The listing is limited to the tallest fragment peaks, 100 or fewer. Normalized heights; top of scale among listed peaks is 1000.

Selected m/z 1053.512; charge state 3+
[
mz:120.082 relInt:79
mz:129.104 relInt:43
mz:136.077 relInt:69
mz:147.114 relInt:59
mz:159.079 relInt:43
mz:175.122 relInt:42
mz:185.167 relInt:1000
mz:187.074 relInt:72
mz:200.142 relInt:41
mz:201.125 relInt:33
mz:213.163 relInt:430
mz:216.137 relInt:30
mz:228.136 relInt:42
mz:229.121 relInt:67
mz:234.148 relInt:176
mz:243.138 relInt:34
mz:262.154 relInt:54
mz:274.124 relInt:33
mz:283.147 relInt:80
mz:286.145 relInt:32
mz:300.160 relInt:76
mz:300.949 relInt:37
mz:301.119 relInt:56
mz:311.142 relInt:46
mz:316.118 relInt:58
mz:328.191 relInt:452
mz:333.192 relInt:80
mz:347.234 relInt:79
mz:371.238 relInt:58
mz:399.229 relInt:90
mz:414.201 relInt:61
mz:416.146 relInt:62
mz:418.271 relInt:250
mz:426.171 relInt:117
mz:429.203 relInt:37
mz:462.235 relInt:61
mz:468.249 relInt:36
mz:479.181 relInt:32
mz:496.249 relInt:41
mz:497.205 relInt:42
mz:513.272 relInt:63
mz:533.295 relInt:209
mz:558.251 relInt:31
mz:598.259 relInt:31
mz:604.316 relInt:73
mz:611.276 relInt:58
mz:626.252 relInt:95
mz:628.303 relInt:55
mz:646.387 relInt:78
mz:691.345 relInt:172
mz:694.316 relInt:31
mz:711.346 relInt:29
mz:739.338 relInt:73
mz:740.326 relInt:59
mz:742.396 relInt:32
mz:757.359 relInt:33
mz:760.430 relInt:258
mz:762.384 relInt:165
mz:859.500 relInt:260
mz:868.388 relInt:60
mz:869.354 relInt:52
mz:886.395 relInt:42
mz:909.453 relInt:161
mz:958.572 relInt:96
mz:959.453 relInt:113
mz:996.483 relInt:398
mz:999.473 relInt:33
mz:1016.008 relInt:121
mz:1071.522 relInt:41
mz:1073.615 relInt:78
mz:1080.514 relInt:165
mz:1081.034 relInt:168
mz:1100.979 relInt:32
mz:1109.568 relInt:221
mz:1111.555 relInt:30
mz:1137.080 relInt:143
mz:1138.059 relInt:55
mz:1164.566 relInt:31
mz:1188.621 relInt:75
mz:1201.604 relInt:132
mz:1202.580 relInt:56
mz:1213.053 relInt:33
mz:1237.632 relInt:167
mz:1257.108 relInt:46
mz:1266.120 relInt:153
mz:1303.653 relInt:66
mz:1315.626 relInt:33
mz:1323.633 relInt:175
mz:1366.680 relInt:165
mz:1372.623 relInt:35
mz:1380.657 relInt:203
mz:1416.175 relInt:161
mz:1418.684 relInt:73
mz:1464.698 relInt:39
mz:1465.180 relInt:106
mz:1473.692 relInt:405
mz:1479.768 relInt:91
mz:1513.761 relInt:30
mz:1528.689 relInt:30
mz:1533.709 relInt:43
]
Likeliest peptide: VLDANDEEIELRDLDDDDDVVNIDALSK
ID confidence: firm
Next best: -
Modified residues: none; Formula: C131H212N34O56; Calculated monoisotopic mass: 3157.4786 Da; Intensity explained: 64%; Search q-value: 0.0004; Taxon: Carnobacterium maltaromaticum; Neutral mass: 3157.514 Da; Order not shown by the fragments: V1-L2, L11-L14
Marked peaks: 147.114 [y1], 234.148 [y2], 347.234 [y3], 418.271 [y4], 533.295 [y5], 646.387 [y6], 760.430 [y7], 859.500 [y8], 958.572 [y9], 1188.621 [y11], 1303.653 [y12], 1418.684 [y13], 1533.709 [y14], 1016.008 [y18²⁺], 1137.080 [y20²⁺], 1201.604 [y21²⁺], 1266.120 [y22²⁺], 1323.633 [y23²⁺], 1380.657 [y24²⁺], 1416.175 [y25²⁺], 1473.692 [y26²⁺], 213.163 [b2], 328.191 [b3], 399.229 [b4], 513.272 [b5], 628.303 [b6], 886.395 [b8], 999.473 [b9], 1100.979 [b19²⁺], 129.104 [y1-H2O], 216.137 [y2-H2O], 201.125 [y4-NH3²⁺], 1071.522 [y19-H2O²⁺], 1257.108 [y22-H2O²⁺], 1464.698 [y26-H2O²⁺], 1465.180 [y26-NH3²⁺], 496.249 [b5-NH3], 611.276 [b6-NH3], 739.338 [b7-H2O], 740.326 [b7-NH3], 868.388 [b8-H2O], 869.354 [b8-NH3], 185.167 [a2], 159.079 [int. DA-CO], 187.074 [int. DA], 200.142 [int. NI-CO], 228.136 [int. NI], 229.121 [int. LD], 243.138 [int. EI], 300.160 [int. LDA], 301.119 [int. DAN], 414.201 [int. LDAN], 416.146 [int. DAND], 429.203 [int. DDVV]

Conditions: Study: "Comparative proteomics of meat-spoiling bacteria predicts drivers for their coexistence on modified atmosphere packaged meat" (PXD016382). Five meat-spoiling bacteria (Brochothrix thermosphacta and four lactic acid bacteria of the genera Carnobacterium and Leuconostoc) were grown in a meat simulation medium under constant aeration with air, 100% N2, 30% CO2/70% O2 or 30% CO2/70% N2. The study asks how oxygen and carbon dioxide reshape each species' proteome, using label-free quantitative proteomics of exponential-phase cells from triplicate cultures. Conditions of this sample: material: bacterial cells; medium: meat simulation medium; time: exponential growth phase. Proteins were cut into peptides with trypsin. How were the spectra acquired? On Q Exactive HF-X, using HCD.